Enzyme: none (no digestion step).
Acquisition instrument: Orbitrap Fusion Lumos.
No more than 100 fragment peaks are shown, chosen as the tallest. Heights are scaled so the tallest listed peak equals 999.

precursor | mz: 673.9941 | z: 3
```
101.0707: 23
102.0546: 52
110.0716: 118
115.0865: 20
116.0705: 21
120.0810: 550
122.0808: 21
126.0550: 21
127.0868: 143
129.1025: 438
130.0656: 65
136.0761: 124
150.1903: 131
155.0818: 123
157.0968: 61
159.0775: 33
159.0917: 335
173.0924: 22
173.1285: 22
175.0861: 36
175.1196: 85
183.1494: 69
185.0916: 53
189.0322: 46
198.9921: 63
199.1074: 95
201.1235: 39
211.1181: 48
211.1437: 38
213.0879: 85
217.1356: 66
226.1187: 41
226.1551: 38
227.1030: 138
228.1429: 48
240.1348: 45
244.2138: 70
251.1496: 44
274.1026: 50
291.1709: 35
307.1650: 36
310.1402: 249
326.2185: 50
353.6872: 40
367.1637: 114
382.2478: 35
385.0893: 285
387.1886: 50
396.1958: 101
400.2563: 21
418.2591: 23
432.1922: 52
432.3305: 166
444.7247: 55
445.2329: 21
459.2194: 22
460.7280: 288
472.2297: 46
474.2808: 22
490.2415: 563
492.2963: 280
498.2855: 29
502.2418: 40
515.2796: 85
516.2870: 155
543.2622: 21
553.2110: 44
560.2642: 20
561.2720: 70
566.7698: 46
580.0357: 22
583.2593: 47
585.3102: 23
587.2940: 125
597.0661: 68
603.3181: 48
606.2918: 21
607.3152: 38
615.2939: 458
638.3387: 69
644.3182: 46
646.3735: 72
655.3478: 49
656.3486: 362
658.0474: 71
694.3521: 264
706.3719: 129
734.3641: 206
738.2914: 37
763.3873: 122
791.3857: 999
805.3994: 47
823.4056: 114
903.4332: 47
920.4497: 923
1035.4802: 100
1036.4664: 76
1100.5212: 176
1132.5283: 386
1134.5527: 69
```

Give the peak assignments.
175.1196	y1 +R
492.2963	y4 +FGL
607.3152	y5 +D
694.3521	y6 +S
823.4056	y7 +E
920.4497	y8 +P
460.7280	y8²⁺
1035.4802	y9 +D
1132.5283	y10 +P
566.7698	y10²⁺
615.2939	y11²⁺ +P
228.1429	b2 +AR
490.2415	b4 +FD
587.2940	b5 +P
734.3641	b6 +F
791.3857	b7 +G
396.1958	b7²⁺
444.7247	b8²⁺ +P
1100.5212	b10 +PD
474.2808	y4-H2O
903.4332	y8-NH3
606.2918	y11-H2O²⁺
211.1181	b2-NH3
472.2297	b4-H2O
387.1886	b7-H2O²⁺
706.3719	a6
763.3873	a7
127.0868	int GP-CO
155.0818	int GP
185.0916	int DP-CO
199.1074	int PE-CO
213.0879	int DP
227.1030	int PE
310.1402	int PPD
367.1637	int GPPD
102.0546	Imm-E
120.0810	Imm-F

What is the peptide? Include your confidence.
1. ARFDPFGPPDPESDFGLR (firm, 99%)

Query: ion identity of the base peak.
For m/z 791.3857, the assignment is b7: the first 7 residues (ARFDPFG), charge 1+.

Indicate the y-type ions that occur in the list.
y1, y4, y5, y6, y7, y8, y9, y10 and y11.

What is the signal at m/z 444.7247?
The ion observed at m/z 444.7247 is b8²⁺. It represents the first 8 residues (ARFDPFGP), charge 2+.